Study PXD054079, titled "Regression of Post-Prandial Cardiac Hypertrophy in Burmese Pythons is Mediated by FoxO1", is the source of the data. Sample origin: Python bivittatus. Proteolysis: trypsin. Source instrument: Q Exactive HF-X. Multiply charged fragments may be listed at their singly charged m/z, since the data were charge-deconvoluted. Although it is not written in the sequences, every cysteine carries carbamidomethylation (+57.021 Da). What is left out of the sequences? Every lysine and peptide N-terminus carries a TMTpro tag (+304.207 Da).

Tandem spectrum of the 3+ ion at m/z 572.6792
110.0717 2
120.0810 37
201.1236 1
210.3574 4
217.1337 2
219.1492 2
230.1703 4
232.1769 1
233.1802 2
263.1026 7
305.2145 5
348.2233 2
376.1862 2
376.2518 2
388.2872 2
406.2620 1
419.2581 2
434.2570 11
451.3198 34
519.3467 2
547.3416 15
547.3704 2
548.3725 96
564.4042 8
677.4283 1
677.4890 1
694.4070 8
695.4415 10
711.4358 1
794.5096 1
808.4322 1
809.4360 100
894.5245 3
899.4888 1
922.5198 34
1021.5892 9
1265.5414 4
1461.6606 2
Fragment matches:
451.3198,y1 +K
548.3725,y2 +P
695.4415,y3 +F
348.2233,y3++
794.5096,y4 +V
434.2570,b1 +E
547.3416,b2 +I
694.4070,b3 +F
809.4360,b4 +D
922.5198,b5 +I
1021.5892,b6 +V
677.4283,y3-H2O
406.2620,a1
519.3467,a2
894.5245,a5
263.1026,FD internal
376.1862,IFD internal
120.0810,immonium F
305.2145,tag ion
Match: EIFDIVFPK
Probability correct: 99%
Error: +0.2 ppm
Share of listed intensity explained: 89%
Source protein: Lon protease homolog, mitochondrial (LONP1, A0A9F2QZN8)
Position in protein: 950-958
Precursor neutral mass: 1715.016 Da
Order not shown by the fragments: none